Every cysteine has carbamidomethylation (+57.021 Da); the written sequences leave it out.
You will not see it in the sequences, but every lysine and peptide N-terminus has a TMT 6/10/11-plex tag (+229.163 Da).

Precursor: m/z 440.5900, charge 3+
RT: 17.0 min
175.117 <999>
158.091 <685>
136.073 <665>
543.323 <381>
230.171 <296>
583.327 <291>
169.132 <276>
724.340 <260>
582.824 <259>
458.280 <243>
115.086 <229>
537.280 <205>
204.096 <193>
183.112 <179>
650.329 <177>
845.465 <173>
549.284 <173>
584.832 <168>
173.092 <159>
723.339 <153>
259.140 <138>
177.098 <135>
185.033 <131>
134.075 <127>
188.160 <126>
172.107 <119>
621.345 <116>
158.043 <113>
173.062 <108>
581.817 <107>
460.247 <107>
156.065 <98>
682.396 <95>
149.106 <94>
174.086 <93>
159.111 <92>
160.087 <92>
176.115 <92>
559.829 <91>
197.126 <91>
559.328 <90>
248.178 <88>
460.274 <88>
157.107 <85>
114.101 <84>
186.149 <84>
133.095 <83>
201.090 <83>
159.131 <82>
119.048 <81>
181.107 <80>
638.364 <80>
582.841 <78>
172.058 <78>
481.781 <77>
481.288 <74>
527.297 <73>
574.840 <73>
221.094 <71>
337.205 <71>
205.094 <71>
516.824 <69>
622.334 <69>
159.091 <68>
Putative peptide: EVYRPVATR
Probability: 98%
Modifications: only the fixed ones
Calculated mass: 1318.7560 Da
From protein: Flagellar outer dynein arm heavy chain beta (HaLaN_06868, A0A699YP87)
Protein positions: 2114-2122
Measured neutral mass: 1318.748 Da
Residues whose order the peaks leave open: P5-T8
Annotated peaks: [(175.117, "y1"), (158.091, "y1-NH3"), (136.073, "Imm-Y"), (543.323, "y5"), (230.171, "cleaved tag"), (458.280, "b2"), (845.465, "y7-NH3"), (259.140, "y2-NH3"), (621.345, "b3"), (682.396, "y6-NH3"), (157.107, "y1-H2O"), (481.288, "y8++")]

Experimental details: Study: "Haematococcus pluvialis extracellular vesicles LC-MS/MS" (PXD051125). Sample conditions: organism: Haematococcus pluvialis; material: extracellular vesicles from culture medium; treatment: high light (350 µmol/m2/s) and sodium acetate (45 mM) stress; extract: exosome protein extraction kit, tryptic peptides; method: TMT labelling, HPLC fractionation, LC-MS/MS. Protease used: trypsin.